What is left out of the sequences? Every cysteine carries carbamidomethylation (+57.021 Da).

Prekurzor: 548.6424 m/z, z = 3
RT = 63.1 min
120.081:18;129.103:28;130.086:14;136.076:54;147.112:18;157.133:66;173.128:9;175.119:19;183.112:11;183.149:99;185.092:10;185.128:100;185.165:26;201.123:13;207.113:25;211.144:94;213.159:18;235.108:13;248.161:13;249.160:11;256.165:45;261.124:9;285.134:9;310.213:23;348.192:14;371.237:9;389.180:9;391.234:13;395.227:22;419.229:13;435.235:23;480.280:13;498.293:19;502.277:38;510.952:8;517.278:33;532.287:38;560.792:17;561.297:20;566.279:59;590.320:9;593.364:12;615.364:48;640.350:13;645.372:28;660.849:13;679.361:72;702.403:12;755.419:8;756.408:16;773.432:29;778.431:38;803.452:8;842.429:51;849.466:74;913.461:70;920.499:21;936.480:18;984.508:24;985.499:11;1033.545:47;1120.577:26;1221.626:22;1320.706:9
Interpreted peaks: 147.112 = y_1 +K, 248.161 = y_2 +T, 395.227 = y_3 +F, 532.287 = y_4 +H, 645.372 = y_5 +I, 773.432 = y_6 +Q, 1033.545 = y_8 +PY, 517.278 = y_8(2+), 1120.577 = y_9 +S, 560.792 = y_9(2+), 1221.626 = y_10 +T, 660.849 = y_11(2+) +V, 510.952 = y_13(3+) +PI, 211.144 = b_2 +IP, 129.103 = y_1-18, 130.086 = y_1-17, 755.419 = y_6-18, 756.408 = y_6-17, 593.364 = b_6-18, 183.149 = a_2, 310.213 = int. PIV, 389.180 = int. PYQ, 498.293 = int. PIVTS, 120.081 = imm(F), 136.076 = imm(Y), 561.297 = y_9(2+) 13C
Likeliest peptide: IPIVTSPYQIHFTK (confident)
Modified residues: none
Precursor mass error: -1.8 ppm
Share of listed intensity explained: 41%
Bonds covered: 12 of 13
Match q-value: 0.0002
Neutral mass: 1642.905 Da

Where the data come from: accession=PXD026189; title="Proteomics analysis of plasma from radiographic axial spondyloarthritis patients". The origin of the sample is Homo sapiens. Sample details: material: depleted plasma; treatment: adalimumab; clinical group: axial spondyloarthritis, non-responder. Proteins were subjected to digestion with trypsin. These spectra were measured on Q Exactive HF.